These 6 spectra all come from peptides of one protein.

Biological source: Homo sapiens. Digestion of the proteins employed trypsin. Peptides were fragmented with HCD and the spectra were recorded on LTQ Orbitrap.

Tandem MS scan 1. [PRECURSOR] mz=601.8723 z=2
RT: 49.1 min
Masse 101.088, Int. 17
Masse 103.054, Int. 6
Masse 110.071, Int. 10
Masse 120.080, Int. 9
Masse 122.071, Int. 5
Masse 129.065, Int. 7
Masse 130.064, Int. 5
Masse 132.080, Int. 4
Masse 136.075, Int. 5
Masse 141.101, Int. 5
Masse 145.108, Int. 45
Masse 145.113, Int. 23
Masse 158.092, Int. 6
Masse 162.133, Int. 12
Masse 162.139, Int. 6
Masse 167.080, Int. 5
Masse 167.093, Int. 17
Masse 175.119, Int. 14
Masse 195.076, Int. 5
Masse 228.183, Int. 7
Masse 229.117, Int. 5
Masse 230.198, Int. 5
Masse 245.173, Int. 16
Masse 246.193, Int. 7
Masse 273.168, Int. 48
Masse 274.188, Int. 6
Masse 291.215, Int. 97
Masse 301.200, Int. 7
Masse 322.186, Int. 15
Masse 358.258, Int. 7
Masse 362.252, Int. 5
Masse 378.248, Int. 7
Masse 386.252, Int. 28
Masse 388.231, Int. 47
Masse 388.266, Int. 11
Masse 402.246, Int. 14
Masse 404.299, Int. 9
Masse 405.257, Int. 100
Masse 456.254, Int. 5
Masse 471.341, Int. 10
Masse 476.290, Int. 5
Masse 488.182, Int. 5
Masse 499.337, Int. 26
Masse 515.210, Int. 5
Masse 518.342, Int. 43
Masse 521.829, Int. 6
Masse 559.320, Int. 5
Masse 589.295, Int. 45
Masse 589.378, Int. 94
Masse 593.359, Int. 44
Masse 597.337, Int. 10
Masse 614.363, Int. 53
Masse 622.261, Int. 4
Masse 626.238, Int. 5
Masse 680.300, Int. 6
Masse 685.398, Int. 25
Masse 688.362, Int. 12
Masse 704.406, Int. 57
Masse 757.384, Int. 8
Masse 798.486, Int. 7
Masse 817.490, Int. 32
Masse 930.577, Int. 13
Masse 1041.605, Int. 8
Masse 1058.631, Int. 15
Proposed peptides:
#1 [+144.1021]-QIIDAINK[+144.1021]: 0.99
Matched peaks: {"whole tag": 145.108, "int(ID)": 229.117, "a1": 245.173, "b1": 273.168, "y1-NH3": 274.188, "y1": 291.215, "a2": 358.258, "b2": 386.252, "y2-NH3": 388.231, "y2": 405.257, "a3": 471.341, "b3": 499.337, "y3": 518.342, "y4": 589.378, "precursor-NH3++": 593.359, "b4-NH3": 597.337, "b4": 614.363, "b5": 685.398, "y5": 704.406, "b6": 798.486, "y6": 817.490, "y7": 930.577}

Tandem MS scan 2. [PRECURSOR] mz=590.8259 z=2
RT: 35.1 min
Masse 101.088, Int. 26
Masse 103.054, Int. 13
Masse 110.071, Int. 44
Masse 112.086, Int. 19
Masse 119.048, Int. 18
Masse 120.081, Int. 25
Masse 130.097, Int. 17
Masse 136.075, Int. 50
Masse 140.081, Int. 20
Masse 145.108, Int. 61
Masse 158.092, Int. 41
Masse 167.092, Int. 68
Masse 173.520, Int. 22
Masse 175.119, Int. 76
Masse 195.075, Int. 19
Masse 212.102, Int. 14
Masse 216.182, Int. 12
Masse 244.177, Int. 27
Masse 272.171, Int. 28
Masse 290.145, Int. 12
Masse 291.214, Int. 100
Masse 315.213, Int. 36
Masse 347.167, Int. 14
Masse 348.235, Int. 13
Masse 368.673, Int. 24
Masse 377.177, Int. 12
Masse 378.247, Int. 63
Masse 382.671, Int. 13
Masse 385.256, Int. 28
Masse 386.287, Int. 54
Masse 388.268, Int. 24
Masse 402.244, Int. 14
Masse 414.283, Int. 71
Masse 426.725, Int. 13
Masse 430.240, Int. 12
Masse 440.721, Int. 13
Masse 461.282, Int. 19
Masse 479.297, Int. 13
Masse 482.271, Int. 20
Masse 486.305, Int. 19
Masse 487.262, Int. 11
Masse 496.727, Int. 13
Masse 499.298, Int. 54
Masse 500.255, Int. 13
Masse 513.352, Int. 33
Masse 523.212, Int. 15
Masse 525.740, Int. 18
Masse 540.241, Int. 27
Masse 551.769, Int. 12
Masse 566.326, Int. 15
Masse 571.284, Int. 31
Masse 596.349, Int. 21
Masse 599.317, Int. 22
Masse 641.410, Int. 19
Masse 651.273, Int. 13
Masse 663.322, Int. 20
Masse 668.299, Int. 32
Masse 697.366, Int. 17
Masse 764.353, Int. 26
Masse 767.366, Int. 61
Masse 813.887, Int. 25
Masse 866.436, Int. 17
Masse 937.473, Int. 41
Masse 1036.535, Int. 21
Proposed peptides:
#1 [+144.1021]-VAVVQYSDR: 0.99
Matched peaks: {"imm(R-NH3)": 112.086, "imm(Y)": 136.075, "whole tag": 145.108, "y1-NH3": 158.092, "y1": 175.119, "a1": 216.182, "b1": 244.177, "y2": 290.145, "b2": 315.213, "y3": 377.177, "a3": 386.287, "b3": 414.283, "b4": 513.352, "y4-NH3": 523.212, "y4": 540.241, "b5": 641.410, "y5-NH3": 651.273, "y5": 668.299, "y6": 767.366, "y7": 866.436, "y8": 937.473}

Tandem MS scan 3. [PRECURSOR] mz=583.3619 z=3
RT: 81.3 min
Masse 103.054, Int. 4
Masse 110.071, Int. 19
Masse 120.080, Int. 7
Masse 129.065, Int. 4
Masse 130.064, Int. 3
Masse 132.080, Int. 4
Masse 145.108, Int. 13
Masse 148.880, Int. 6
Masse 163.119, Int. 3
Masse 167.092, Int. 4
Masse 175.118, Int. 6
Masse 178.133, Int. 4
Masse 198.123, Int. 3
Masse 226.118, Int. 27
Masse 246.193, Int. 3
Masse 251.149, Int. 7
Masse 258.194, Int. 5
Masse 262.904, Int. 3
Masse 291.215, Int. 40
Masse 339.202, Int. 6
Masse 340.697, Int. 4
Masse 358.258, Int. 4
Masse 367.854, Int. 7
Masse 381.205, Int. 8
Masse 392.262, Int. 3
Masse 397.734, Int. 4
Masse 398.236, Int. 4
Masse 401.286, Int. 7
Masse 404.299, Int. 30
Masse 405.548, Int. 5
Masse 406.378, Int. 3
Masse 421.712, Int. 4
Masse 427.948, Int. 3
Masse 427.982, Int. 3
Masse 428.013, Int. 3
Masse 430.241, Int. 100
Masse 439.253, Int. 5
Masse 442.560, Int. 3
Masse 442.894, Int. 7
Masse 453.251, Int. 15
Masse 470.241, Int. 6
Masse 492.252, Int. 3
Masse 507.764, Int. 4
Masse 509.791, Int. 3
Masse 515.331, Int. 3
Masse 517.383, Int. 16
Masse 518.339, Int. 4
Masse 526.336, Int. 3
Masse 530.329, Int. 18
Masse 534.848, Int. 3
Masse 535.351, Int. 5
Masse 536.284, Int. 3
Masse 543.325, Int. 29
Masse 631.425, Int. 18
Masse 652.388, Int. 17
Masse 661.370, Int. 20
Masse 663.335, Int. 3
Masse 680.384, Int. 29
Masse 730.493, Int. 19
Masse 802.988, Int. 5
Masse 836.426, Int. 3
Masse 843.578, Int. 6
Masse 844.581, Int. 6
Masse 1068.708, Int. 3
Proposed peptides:
#1 [+144.1021]-IGDLHPQIVNLLK[+144.1021]: 0.99
Matched peaks: {"imm(H)": 110.071, "whole tag": 145.108, "int(PQ-CO)": 198.123, "int(PQ)": 226.118, "int(LH)": 251.149, "b1": 258.194, "y1": 291.215, "int(PQI)": 339.202, "b5++": 340.697, "y2": 404.299, "b3": 430.241, "b7++": 453.251, "b8++": 509.791, "a4": 515.331, "y3": 517.383, "y8-NH3++": 526.336, "y8++": 534.848, "b4": 543.325, "y4": 631.425, "a5": 652.388, "b5": 680.384, "y5": 730.493, "y6": 843.578, "y6 M+1": 844.581}

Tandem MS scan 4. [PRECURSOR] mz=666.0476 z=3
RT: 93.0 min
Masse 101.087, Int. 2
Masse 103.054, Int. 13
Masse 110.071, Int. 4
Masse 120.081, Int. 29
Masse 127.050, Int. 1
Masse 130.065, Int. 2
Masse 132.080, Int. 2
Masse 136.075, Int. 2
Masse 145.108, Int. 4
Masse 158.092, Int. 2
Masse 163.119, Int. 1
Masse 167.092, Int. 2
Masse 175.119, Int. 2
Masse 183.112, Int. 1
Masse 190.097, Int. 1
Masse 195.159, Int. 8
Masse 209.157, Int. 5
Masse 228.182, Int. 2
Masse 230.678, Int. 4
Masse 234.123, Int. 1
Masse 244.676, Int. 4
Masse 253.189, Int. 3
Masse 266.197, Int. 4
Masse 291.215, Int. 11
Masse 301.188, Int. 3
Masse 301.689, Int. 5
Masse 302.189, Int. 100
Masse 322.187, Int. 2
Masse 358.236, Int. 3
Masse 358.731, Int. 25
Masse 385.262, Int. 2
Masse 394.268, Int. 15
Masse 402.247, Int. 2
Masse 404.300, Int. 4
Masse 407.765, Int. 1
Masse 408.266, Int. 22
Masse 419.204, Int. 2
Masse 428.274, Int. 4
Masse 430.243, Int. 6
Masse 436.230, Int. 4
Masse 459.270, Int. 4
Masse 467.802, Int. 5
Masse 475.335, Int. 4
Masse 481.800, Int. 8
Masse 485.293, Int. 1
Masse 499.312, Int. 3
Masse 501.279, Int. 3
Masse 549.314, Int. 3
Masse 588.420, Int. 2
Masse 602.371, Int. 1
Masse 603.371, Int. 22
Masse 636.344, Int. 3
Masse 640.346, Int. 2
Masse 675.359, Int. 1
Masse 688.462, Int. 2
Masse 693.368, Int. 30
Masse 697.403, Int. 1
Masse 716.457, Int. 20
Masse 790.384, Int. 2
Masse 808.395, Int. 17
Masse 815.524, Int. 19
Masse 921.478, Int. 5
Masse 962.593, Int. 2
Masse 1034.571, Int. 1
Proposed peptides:
#1 [+144.1021]-K[+144.1021]ADIVFLLDGSINFR: 0.99
Matched peaks: {"imm(F)": 120.081, "whole tag": 145.108, "y1-NH3": 158.092, "y1": 175.119, "b1++": 209.157, "b2++": 244.676, "b3++": 302.189, "y2": 322.187, "b4++": 358.731, "b5++": 408.266, "y3-NH3": 419.204, "y3": 436.230, "b6++": 481.800, "y4": 549.314, "b3": 603.371, "y5": 636.344, "y6-H2O": 675.359, "a4": 688.462, "y6": 693.368, "y12++": 697.403, "b4": 716.457, "y7-H2O": 790.384, "y7": 808.395, "b5": 815.524, "y8": 921.478, "b6": 962.593, "y9": 1034.571}

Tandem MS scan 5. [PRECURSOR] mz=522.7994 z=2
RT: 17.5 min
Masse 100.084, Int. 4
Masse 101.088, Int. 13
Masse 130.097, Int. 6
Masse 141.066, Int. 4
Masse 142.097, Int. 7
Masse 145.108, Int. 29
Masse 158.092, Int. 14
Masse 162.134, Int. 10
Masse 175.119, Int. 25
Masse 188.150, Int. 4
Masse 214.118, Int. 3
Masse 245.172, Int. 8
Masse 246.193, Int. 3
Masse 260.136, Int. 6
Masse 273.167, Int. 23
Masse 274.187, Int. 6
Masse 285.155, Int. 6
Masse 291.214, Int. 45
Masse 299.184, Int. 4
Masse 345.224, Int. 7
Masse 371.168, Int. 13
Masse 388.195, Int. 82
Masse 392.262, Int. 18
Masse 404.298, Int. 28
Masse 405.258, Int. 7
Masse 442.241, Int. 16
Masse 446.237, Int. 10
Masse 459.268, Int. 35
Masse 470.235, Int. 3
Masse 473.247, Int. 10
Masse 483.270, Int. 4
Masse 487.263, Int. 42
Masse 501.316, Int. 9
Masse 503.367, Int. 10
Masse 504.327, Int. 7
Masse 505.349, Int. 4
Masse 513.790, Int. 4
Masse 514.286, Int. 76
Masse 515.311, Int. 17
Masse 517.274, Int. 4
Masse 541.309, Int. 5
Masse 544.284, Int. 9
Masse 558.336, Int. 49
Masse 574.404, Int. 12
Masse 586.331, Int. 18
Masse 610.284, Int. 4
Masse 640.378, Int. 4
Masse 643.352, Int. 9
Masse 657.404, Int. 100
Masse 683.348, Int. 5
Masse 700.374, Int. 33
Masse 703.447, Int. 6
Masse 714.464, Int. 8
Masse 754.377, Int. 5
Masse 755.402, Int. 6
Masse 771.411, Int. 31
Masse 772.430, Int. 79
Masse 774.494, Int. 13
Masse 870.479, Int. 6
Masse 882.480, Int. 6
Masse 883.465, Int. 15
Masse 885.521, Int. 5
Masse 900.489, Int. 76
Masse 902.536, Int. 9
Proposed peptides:
#1 [+144.1021]-QDVVNAVR: 0.99
Matched peaks: {"whole tag": 145.108, "y1-NH3": 158.092, "y1": 175.119, "int(VN)": 214.118, "a1": 245.172, "b1": 273.167, "y2": 274.187, "int(VNA)": 285.155, "y3": 345.224, "b2-NH3": 371.168, "b2": 388.195, "y4-NH3": 442.241, "y4": 459.268, "b3-NH3": 470.235, "b3": 487.263, "precursor-H2O++": 513.790, "precursor-NH3++": 514.286, "y5-NH3": 541.309, "y5": 558.336, "b4": 586.331, "y6-NH3": 640.378, "y6": 657.404, "b5-NH3": 683.348, "b5": 700.374, "b6-NH3": 754.377, "y7-NH3": 755.402, "b6": 771.411, "y7": 772.430, "b7": 870.479}

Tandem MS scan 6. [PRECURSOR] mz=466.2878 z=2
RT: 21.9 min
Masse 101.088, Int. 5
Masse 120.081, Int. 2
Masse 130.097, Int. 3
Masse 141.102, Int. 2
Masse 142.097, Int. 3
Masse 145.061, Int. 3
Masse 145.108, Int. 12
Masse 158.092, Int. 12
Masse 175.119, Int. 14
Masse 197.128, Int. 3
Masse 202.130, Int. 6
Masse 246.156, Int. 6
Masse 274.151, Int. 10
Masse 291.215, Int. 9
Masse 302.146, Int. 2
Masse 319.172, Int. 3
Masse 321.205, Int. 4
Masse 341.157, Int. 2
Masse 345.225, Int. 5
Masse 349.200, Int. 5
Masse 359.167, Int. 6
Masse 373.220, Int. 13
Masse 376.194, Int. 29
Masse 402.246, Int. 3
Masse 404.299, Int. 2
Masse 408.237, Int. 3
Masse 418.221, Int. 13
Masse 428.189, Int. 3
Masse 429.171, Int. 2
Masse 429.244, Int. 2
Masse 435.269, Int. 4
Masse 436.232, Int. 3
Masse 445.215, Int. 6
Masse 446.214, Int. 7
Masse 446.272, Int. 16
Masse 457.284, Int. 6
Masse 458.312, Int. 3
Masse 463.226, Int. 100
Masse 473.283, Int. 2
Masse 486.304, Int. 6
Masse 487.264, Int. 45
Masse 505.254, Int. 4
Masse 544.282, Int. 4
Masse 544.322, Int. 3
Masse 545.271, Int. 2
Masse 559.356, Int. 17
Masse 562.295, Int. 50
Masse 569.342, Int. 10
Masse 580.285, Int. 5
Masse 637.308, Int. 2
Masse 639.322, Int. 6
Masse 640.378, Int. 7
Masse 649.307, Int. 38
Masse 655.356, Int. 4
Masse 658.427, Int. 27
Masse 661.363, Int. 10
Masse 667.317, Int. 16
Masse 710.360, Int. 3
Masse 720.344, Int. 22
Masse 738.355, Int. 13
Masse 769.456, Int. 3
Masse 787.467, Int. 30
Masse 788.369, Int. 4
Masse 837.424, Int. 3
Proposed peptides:
#1 [+144.1021]-EVITAVR: 0.99
Matched peaks: {"whole tag": 145.108, "y1-NH3": 158.092, "y1": 175.119, "a1": 246.156, "b1": 274.151, "y6-NH3++": 321.205, "y3": 345.225, "b2": 373.220, "y4-NH3": 429.244, "y4": 446.272, "precursor-H2O++": 457.284, "a3": 458.312, "b3": 486.304, "y5": 559.356, "b4-H2O": 569.342, "b5-H2O": 640.378, "y6": 658.427}

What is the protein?
Collagen alpha-3(VI) chain (COL6A3, P12111).